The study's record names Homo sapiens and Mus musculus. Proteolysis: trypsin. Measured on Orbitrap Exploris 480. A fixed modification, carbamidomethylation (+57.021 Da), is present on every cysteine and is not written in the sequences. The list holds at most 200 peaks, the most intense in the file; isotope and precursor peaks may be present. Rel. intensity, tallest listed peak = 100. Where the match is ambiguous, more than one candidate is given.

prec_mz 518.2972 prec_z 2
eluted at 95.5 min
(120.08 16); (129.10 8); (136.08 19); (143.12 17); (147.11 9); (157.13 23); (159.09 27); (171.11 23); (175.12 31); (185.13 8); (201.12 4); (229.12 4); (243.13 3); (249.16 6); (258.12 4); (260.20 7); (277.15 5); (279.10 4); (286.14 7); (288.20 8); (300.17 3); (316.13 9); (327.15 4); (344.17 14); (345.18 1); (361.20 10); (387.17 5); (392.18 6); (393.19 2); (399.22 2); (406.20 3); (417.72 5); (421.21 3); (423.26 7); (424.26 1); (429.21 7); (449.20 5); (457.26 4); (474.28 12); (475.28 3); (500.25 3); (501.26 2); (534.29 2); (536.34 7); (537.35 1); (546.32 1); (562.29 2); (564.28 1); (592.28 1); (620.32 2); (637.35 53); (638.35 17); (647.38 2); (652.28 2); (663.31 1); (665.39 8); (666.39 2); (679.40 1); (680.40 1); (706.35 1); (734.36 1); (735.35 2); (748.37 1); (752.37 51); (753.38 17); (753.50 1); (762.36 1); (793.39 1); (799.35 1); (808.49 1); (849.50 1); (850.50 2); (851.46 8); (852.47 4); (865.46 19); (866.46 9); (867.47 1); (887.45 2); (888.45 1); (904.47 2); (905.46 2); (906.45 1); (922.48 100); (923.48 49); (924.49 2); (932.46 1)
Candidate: LAWELYLK
Confidence: 0.99
Modifications: none
Chemical formula: C52H78N10O12
Monoisotopic mass: 1034.5801 Da
Matched intensity: 23%
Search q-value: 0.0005
What each peak is: y1-H2O (129.10), immonium Y (136.08), y1 (147.11), a2 (157.13), immonium W (159.09), b2 (185.13), y2 (260.20), AWE internal (387.17), ELY internal (406.20), y6-NH3(2+) (417.72), y3 (423.26), y3 isotope (424.26), WEL internal (429.21), b4 (500.25), y4 (536.34), y4 isotope (537.35), WELY internal (592.28), y5-H2O (647.38), y5 (665.39), y5 isotope (666.39), y6 (851.46), y6 isotope (852.47)